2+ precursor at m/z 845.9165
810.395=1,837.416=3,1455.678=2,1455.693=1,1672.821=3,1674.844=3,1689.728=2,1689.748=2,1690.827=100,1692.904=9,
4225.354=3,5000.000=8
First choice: ASGSVEDLREAAGETAK 0.60; else other 0.40
Peak labels:
810.395,y16++
1455.678,b15-H2O
837.416,p-NH3++
1690.827,p

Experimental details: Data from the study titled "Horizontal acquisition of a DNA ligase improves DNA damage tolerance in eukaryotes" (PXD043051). The sample was sourced from Adineta vaga. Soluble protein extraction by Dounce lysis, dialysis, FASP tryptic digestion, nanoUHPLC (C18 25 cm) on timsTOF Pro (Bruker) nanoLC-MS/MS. The digesting enzyme was trypsin. The experiment used timsTOF Pro as its mass spectrometer.